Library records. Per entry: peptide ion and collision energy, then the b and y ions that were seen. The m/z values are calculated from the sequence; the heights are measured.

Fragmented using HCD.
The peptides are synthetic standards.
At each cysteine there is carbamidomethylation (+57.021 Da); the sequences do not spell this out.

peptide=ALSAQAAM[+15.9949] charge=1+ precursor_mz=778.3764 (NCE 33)
166.0532 100 y1
185.1284 30 b2
237.0903 44 y2
272.1605 28 b3
308.1275 48 y3
343.1976 32 b4
436.1860 48 y4
471.2562 44 b5
542.2933 85 b6
613.3304 42 b7

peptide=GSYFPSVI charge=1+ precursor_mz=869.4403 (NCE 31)
132.1019 2 y1
231.1703 22 y2
308.1241 26 b3
318.2024 8 y3
415.2551 100 y4
455.1925 7 b4
552.2453 2 b5
562.3235 13 y5
639.2773 2 b6
738.3457 4 b7

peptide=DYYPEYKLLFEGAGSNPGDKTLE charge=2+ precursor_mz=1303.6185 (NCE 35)
261.1445 2 y2
279.0975 52 b2
442.1609 23 b3
490.2871 34 y4
539.2136 7 b4
605.3141 7 y5
662.3356 6 y6
668.2562 11 b5
759.3883 100 y7
824.4149 1 y16^2+
831.3196 12 b6
873.4312 10 y8
888.4623 3 y17^2+
959.4146 2 b7
960.4633 5 y9
969.9940 6 y18^2+
1017.4847 16 y10
1072.4985 25 b8
1083.0416 27 y20^2+
1088.5219 6 y11
1145.5433 21 y12
1164.5734 10 y21^2+
1173.5499 8 b21^2+
1185.5826 14 b9
1246.1050 3 y22^2+
1274.5859 13 y13
1332.6511 3 b10
1421.6543 10 y14
1461.6936 2 b11
1534.7384 3 y15
1647.8224 2 y16

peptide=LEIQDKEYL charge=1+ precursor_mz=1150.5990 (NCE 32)
243.1339 83 b2
356.2180 20 b3
484.2766 16 b4
552.3028 38 y4
599.3035 22 b5
667.3297 23 y5
727.3985 13 b6
795.3883 10 y6
856.4411 100 b7
908.4724 14 y7
1019.5044 32 b8

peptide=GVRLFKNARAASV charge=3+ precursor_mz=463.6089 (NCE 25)
118.0863 32 y1
157.0972 2 b2
205.1183 26 y2
313.1983 5 b3
344.6905 6 y7^2+
351.2265 14 b6^2+
408.2480 17 b7^2+
408.7379 12 y8^2+
426.2823 8 b4
443.7665 5 b8^2+
503.2936 8 y5
521.8171 6 b9^2+
557.3356 5 b10^2+
573.3508 44 b5
574.3307 29 y6
592.8542 48 b11^2+
616.8647 5 y11^2+
636.3702 100 b12^2+
688.3737 45 y7
701.4457 17 b6
816.4686 3 y8

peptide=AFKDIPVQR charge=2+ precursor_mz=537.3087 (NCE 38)
175.1190 18 y1
219.1128 4 b2
250.1530 1 y4^2+
303.1775 4 y2
306.6950 1 y5^2+
347.2078 2 b3
402.2459 3 y3
428.2560 9 y7^2+
462.2347 17 b4
499.2987 100 y4
501.7902 1 y8^2+
575.3188 4 b5
612.3828 73 y5
727.4097 76 y6
855.5047 25 y7
1002.5731 2 y8

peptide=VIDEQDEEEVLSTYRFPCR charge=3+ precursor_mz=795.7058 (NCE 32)
175.1190 9 y1
213.1598 20 b2
328.1867 13 b3
432.2024 6 y3
457.2293 1 b4
500.2451 3 y7^2+
543.7611 6 y8^2+
600.3032 7 y9^2+
649.8373 11 y10^2+
714.3586 12 y11^2+
778.8799 18 y12^2+
843.4012 32 y13^2+
900.9147 40 y14^2+
964.9440 21 y15^2+
1029.4653 27 y16^2+
1086.9788 100 y17^2+
1143.5208 9 y18^2+

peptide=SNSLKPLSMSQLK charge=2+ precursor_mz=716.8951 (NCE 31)
147.1128 9 y1
202.0822 16 b2
260.1969 8 y2
289.1143 29 b3
388.2554 2 y3
402.1983 6 b4
452.2520 2 y8^2+
475.2875 6 y4
516.2995 6 y9^2+
530.2933 1 b5
606.3279 3 y5
616.3575 4 y11^2+
673.3790 1 y12^2+
693.3600 7 y6
740.4301 2 b7
806.4440 3 y7
827.4622 3 b8
903.4968 100 y8
958.5026 2 b9
1031.5918 18 y9
1045.5347 2 b10
1144.6758 3 y10
1173.5933 5 b11
1231.7079 2 y11
1286.6772 2 b12

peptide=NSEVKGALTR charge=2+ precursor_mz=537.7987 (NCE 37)
175.1190 23 y1
202.0822 40 b2
276.1666 5 y2
323.2057 10 y6^2+
331.1248 36 b3
372.7400 8 y7^2+
389.2507 4 y3
460.2878 7 y4
480.7773 19 y9^2+
517.3093 100 y5
645.4042 72 y6
744.4727 45 y7
873.5153 21 y8
960.5472 10 y9

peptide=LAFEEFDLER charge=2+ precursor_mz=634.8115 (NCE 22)
175.1190 5 y1
185.1284 41 b2
304.1616 5 y2
332.1969 15 b3
417.2456 6 y3
461.2395 13 b4
532.2725 15 y4
542.7509 100 y8^2+
578.2695 7 y9^2+
590.2820 10 b5
679.3409 31 y5
737.3505 3 b6
808.3835 40 y6
852.3774 2 b7
937.4261 31 y7
965.4615 1 b8
1084.4945 43 y8
1094.5040 1 b9
1155.5317 11 y9

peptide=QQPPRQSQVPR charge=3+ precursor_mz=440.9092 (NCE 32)
175.1190 3 y1
257.1244 2 b2
272.1717 4 y2
371.2401 2 y3
435.7488 4 y7^2+
484.2752 22 y8^2+
532.8016 100 y9^2+
586.3307 2 y5
596.8309 3 y10^2+
714.3893 3 y6